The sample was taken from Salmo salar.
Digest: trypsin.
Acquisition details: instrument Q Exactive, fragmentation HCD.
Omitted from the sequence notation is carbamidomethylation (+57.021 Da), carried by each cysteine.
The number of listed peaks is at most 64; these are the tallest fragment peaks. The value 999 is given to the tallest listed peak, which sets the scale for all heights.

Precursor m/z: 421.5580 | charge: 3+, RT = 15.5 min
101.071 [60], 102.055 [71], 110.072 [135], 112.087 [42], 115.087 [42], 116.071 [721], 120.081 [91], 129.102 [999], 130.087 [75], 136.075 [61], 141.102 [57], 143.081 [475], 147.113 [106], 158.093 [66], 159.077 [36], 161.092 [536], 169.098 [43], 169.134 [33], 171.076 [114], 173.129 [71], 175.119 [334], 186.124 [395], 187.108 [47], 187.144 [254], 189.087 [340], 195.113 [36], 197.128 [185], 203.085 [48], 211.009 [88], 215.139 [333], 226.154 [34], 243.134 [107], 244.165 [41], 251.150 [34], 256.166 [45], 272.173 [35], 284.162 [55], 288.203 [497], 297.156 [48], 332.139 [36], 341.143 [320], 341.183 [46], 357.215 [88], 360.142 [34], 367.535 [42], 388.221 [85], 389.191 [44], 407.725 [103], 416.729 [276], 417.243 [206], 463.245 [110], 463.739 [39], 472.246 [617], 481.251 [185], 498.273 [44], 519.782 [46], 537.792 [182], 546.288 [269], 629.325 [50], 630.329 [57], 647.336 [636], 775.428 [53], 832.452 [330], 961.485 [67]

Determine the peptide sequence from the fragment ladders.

Neutral precursor mass: 1261.652 Da, from m/z 421.5580 at charge 3+.

y ladder (C-terminus first), start = water + proton (19.018):
y1 175.119: +156.101 = R
y2 288.203: +113.084 = L/I
y3 417.243: +129.040 = E
y4 546.288: +129.045 = E
y5 647.336: +101.048 = T
y6 775.428: +128.092 = K
y7 832.452: +57.024 = G
y8 961.485: +129.033 = E
Intact peptide (MH+) less the final y ion: 301.17 = an unassigned stretch

Together the steps give [301.17]EGKTEELR, with each open stretch written as its mass. L is written for L/I.

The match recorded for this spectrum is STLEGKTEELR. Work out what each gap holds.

STL accounts for the 301.17 gap (calc. 301.164).
Total: 1261.651 Da calculated, 1261.652 Da from the precursor.

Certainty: 99%
Labelled peaks:
- y1, 175.119
- y2, 288.203
- y3, 417.243
- y4, 546.288
- y5, 647.336
- y6, 775.428
- y6^2, 388.221
- y7, 832.452
- y7^2, 416.729
- y8, 961.485
- y8^2, 481.251
- y9^2, 537.792
- b2, 189.087
- y1-NH3, 158.093
- y5-H2O, 629.325
- y7-H2O^2, 407.725
- y8-H2O^2, 472.246
- b2-H2O, 171.076
- b3-H2O, 284.162
- a2, 161.092
- int GK, 186.124
- int TL-CO, 187.144
- int TL-H2O, 197.128
- int TL, 215.139
- int LE, 243.134
- int TEE, 360.142
- E immonium, 102.055
- R-NH3 immonium, 112.087